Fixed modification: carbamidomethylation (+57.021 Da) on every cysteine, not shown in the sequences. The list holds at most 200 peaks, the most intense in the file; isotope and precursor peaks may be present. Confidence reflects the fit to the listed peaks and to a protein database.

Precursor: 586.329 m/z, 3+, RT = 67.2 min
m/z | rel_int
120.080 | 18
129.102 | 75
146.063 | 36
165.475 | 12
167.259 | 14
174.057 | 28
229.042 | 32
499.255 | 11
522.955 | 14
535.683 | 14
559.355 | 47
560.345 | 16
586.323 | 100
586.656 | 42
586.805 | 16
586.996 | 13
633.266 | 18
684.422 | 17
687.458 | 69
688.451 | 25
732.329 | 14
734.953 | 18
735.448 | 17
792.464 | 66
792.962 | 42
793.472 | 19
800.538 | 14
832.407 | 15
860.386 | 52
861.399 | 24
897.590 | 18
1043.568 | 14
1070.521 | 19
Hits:
1) (+42.01)-MDTSRVQPIKLARVT	0.99
Mods: acetylation on the N-terminus; Theoretical neutral mass: 1755.9665 Da; Explained intensity: 48%; Source protein: Small ribosomal subunit protein eS28 (RPS28, P62857); Neutral mass: 1755.965 Da; Residues the ladder does not order: S4-R5, L11-T15
Ion assignments: 146.063 is a1, 174.057 is b1, 559.355 is y5, 633.266 is b5, 684.422 is y12++, 687.458 is y6, 732.329 is b6, 734.953 is y13++, 792.464 is y14++, 792.962 is y14++ M+1, 800.538 is y7, 860.386 is b7, 897.590 is y8, 1070.521 is b9

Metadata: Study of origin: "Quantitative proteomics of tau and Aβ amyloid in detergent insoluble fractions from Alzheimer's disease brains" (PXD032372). Origin (species): Homo sapiens. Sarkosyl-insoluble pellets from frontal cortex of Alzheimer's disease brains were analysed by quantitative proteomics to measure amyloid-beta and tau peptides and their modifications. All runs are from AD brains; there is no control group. Conditions of this sample: material: frontal cortex; clinical group: Alzheimer's disease. The proteins had been digested by Lys-N. The fragmentation method was HCD, and the measurements were made on Orbitrap Eclipse.